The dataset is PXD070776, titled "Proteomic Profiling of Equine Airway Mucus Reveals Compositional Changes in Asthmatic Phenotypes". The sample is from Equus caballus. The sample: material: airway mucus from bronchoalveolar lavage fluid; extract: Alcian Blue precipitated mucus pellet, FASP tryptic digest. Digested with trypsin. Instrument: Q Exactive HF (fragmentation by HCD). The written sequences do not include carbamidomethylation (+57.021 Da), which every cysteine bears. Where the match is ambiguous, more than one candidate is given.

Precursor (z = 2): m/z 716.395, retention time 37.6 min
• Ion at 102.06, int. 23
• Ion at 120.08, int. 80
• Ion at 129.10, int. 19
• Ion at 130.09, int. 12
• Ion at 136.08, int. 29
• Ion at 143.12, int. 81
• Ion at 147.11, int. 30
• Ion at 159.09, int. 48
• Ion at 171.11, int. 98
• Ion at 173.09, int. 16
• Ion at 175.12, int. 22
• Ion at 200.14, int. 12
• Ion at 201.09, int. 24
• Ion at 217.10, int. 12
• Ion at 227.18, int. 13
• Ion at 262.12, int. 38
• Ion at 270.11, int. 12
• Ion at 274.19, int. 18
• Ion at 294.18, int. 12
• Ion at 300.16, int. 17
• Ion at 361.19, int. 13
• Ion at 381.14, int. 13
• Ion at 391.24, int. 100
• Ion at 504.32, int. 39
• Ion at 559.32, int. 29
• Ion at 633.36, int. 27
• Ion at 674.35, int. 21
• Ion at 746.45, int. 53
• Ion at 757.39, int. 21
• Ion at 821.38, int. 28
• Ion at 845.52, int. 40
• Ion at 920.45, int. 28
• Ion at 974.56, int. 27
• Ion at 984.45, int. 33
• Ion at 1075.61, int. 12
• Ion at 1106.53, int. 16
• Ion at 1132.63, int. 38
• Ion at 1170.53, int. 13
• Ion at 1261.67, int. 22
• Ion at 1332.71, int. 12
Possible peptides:
- VAEGTQ[Deamidated]VIELPFK (prob. 0.99)
Molecular formula: C66H106N14O21
Calculated mass: 1430.7657 Da
Bonds covered: 12 of 12
Species: Equus caballus
Observed mass: 1430.775 Da
Order not fixed by the main ion series: none
Interpreted peaks: y1 = 147.11; y2 = 294.18; y3 = 391.24; y4 = 504.32; y5 = 633.36; y6 = 746.45; y7 = 845.52; y8 = 974.56; y9 = 1075.61; y10 = 1132.63; y11 = 1261.67; y12 = 1332.71; b2 = 171.11; b3 = 300.16; y1-H2O = 129.10; y1-NH3 = 130.09; a2 = 143.12; int. AE-CO = 173.09; int. AE = 201.09; E immonium = 102.06; F immonium = 120.08